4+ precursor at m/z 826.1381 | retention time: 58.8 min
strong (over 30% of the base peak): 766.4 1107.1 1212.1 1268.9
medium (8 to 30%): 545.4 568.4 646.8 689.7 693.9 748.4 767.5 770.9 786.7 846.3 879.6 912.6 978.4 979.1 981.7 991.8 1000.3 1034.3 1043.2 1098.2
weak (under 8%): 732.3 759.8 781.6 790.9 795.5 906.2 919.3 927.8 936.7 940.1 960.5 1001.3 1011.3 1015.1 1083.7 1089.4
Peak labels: y6 (568.4), y8 +PT (766.4), y9 +L (879.6), y11++ +PL (545.4), y29+++ (1015.1), b17++ (927.8), b18++ +T (978.4), b19++ +E (1043.2), b20++ +Q (1107.1), b22++ +PL (1212.1), b23++ +L (1268.9), y8-H2O (748.4), b20-H2O++ (1098.2), y8 M+1 (767.5)
ID: MQASKFPEEGGFGDEDETEQPLLPTPGAAPR
Assignment confidence: 90%
Other possibilities: n/a
PTMs: none
Elemental formula: C143H217N37O51S
Calculated mass: 3300.5245 Da
Mass error: -0.4 ppm
Matched intensity: 60%
Bonds covered: 8 of 30
Organism: Mus musculus
Order not fixed by the main ion series: M1-Q2, A3-E17, P21-L22, P24-T25, P26-R31

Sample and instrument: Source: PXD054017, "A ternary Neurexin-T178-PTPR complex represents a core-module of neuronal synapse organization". Species in the dataset: Mus musculus and Rattus norvegicus. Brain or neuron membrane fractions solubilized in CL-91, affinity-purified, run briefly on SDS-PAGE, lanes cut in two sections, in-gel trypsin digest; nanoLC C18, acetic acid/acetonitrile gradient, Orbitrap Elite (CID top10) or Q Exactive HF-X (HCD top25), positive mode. Conditions of this sample: material: brain membrane fraction; genotype: NRX3 knockout; treatment: affinity purification with anti-NRX3; method: Orbitrap Elite, CID top10. The digest was prepared with trypsin. The peptide ions were fragmented by CID. The fragment scans are low resolution (about ±0.5 m/z).